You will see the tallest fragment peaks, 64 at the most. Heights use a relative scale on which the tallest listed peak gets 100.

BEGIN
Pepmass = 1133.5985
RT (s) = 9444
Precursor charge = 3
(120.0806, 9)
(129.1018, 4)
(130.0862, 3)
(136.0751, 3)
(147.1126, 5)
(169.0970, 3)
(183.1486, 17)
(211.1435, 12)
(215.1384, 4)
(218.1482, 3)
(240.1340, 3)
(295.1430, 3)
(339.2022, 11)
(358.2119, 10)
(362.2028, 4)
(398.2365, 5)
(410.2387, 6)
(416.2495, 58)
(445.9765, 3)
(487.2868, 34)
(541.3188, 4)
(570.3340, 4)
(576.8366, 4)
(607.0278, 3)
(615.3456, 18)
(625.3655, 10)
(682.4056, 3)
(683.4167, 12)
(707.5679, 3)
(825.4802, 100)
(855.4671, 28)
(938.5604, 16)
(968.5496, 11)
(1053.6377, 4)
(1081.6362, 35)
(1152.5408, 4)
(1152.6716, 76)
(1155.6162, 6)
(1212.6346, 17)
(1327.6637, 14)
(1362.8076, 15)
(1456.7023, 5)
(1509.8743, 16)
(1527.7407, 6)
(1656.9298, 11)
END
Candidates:
1. RTGGVVIGDIIAPIFFNTAEDGGC[Carbamidomethyl]IPIQAPTAK (very high, 99%)
Mods: carbamidomethylation on C24; Theoretical neutral mass: 3397.7704 Da; Intensity explained: 95%; Neutral mass: 3397.774 Da; Order taken from the database: R1-V6, G8-D9, N17-T18, G23-C24, P26-I27, P30-T31
Peaks accounted for: y1 +K (147.11), y2 +A (218.15), y4 +PT (416.25), y5 +A (487.29), y6 +Q (615.35), y8 +PI (825.48), y9 +I (938.56), y11 +GC[Carbamidomethyl] (1155.62), y12 +G (1212.63), y13 +D (1327.66), y14 +E (1456.70), y15 +A (1527.74), b6 (570.33), b7 +I (683.42), b9 +GD (855.47), b10 +I (968.55), b11 +I (1081.64), b11++ (541.32), b12 +A (1152.67), b12++ (576.84), b13++ +P (625.37), b14 +I (1362.81), b15 +F (1509.87), b16 +F (1656.93), y1-H2O (129.10), y1-NH3 (130.09), y4-H2O (398.24), a11 (1053.64), internal-AP (169.10), internal-PI-CO (183.15), internal-PI (211.14), internal-FF (295.14), internal-PIQ (339.20), internal-PIF (358.21), internal-PIQA (410.24), immonium F (120.08)

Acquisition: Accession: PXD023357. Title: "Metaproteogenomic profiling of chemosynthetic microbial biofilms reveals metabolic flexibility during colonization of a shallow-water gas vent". Experimental condition: organism: microbial mat metagenome (Epsilon- and Gammaproteobacteria); material: filamentous microbial biofilm; setting: shallow-water marine gas vent, about 3 m depth; extract: total protein, Laemmli buffer and urea, in-gel trypsin digest; method: label-free nanoLC-MS/MS, C18, Q Exactive HF, data-dependent acquisition. Enzyme: trypsin.